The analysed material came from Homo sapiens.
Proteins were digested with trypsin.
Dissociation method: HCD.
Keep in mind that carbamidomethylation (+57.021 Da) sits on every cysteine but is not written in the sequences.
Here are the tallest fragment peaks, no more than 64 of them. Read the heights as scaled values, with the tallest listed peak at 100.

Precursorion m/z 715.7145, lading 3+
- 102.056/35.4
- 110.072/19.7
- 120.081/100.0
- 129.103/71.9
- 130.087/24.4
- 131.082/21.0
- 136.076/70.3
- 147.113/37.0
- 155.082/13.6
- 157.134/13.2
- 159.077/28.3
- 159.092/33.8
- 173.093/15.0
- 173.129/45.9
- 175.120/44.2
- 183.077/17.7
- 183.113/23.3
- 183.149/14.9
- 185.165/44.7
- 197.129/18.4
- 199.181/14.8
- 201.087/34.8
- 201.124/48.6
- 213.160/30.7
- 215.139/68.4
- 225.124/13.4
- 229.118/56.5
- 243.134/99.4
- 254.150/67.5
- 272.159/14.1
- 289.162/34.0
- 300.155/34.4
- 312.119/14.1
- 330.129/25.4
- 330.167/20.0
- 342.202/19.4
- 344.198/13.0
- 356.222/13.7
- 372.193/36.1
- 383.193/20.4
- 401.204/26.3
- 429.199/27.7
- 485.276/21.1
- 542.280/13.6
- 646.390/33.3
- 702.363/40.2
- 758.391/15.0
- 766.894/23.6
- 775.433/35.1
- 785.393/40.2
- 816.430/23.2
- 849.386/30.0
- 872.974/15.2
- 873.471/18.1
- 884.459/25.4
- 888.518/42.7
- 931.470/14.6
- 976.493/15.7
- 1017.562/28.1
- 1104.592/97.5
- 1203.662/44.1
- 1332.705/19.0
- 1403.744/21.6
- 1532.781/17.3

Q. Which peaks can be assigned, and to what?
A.
  147.113 y1
  646.390 y5
  775.433 y6
  888.518 y7
  1017.562 y8
  1104.592 y9
  1203.662 y10
  1332.705 y11
  1403.744 y12
  1532.781 y13
  766.894 y13++
  816.430 y14++
  872.974 y15++
  159.077 b2
  272.159 b3
  401.204 b4
  129.103 y1-H2O
  130.087 y1-NH3
  254.150 b3-H2O
  383.193 b4-H2O
  131.082 a2
  300.155 int(VEA)
  312.119 int(EAE-H2O)
  330.129 int(EAE)
  330.167 int(SIE)
  342.202 int(ELV)
  356.222 int(IEL)
  429.199 int(VEAE)
  102.056 immonium E
  873.471 y15++ isotope

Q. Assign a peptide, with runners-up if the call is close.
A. ASIELVEAEVSELETRLEK, probability 99%

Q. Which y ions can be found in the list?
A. y1, y5, y6, y7, y8, y9, y10, y11, y12, y13, y14 and y15.

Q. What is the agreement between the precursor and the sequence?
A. The error is +0.2 ppm, given a calculated m/z of 715.7144.